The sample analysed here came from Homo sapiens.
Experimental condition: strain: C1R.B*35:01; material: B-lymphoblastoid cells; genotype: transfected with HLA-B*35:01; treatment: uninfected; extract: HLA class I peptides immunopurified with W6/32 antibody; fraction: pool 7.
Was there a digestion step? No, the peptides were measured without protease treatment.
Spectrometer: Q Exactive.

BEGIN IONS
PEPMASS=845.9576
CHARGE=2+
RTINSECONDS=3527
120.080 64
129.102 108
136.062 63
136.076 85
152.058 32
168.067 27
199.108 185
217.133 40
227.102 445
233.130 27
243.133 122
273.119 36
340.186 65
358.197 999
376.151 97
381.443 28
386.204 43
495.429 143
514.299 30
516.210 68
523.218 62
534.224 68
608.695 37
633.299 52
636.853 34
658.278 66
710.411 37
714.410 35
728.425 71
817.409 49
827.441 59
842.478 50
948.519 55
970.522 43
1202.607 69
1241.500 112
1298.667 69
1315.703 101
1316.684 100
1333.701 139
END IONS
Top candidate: SANLKTLNQYSIPEI
Confidence in the match: confident
Mods: none
Molecular formula: C75H123N19O25
Monoisotopic mass: 1689.8938 Da
Intensity explained: 65%
Cleavages seen: 7 of 14
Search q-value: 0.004
Residues whose order the peaks leave open: S1-N3, T6-L7, Y10-I12, P13-I15
Fragment assignments: 358.197: y3 +PEI; 273.119: b3 +SAN; 386.204: b4 +L; 514.299: b5 +K; 728.425: b7 +TL; 842.478: b8 +N; 970.522: b9 +Q; 1333.701: b12 +YSI; 243.133: y2-H2O; 340.186: y3-H2O; 710.411: b7-H2O; 1202.607: b11-H2O; 1315.703: b12-H2O; 1316.684: b12-NH3; 199.108: internal-PE-CO; 227.102: internal-PE; 136.076: immonium Y